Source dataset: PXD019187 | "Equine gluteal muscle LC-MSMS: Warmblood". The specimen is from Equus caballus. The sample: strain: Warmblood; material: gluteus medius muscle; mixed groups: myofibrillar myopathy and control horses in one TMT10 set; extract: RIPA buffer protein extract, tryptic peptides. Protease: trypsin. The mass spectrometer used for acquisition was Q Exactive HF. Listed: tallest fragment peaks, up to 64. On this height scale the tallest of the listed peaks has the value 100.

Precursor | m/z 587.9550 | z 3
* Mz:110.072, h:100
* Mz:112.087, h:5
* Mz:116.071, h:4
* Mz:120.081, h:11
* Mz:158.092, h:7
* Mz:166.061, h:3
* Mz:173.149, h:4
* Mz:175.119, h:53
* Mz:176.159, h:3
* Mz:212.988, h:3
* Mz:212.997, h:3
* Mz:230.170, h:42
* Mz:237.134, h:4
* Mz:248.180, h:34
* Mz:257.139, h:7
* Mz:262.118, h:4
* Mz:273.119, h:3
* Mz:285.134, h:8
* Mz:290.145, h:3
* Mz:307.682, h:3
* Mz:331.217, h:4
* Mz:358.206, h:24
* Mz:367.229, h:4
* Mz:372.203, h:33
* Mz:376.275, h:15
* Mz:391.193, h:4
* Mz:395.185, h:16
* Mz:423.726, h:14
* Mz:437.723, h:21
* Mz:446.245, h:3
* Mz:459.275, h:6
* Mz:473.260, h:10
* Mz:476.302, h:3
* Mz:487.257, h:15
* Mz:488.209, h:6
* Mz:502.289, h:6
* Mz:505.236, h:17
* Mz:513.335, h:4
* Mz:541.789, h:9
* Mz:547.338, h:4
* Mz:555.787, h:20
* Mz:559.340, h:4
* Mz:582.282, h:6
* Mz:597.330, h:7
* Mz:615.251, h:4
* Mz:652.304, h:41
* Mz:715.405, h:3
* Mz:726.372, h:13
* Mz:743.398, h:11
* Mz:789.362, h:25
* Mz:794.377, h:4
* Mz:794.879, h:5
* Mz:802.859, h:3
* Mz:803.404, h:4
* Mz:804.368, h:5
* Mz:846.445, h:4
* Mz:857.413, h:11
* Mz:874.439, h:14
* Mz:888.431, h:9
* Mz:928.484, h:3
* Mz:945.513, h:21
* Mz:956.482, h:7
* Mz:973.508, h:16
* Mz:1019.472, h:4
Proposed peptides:
1. [TMT6plex]-RNNEMVHFNTDR - 0.99
Modified residues: a TMT 6/10/11-plex tag on the N-terminus
Intensity explained: 76%
Bonds covered: 9 of 11
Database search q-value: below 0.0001
From protein: Myotilin (MYOT, A0A9L0SLA5)
Protein's organism: Equus caballus
Precursor neutral mass: 1760.843 Da
Residues whose order the peaks leave open: R1-N3
Fragment assignments:
m/z 110.072: imm H
m/z 112.087: imm R-NH3
m/z 120.081: imm F
m/z 158.092: y1-NH3
m/z 175.119: y1
m/z 230.170: tag ion
m/z 237.134: int VH
m/z 257.139: int HF-CO
m/z 262.118: int FN
m/z 273.119: y2-NH3
m/z 285.134: int HF
m/z 290.145: y2
m/z 307.682: b3^2+
m/z 372.203: b4^2+
m/z 391.193: y3
m/z 395.185: y6^2+
m/z 437.723: b5^2+
m/z 487.257: b6^2+
m/z 488.209: y4-NH3
m/z 505.236: y4
m/z 555.787: b7^2+
m/z 582.282: parent-NH3^3+
m/z 597.330: b3-NH3
m/z 652.304: y5
m/z 715.405: a4
m/z 726.372: b4-NH3
m/z 743.398: b4
m/z 789.362: y6
m/z 794.377: b11^2+
m/z 794.879: b11^2+ M+1
m/z 846.445: a5
m/z 857.413: b5-NH3
m/z 874.439: b5
m/z 888.431: y7
m/z 945.513: a6
m/z 956.482: b6-NH3
m/z 973.508: b6
m/z 1019.472: y8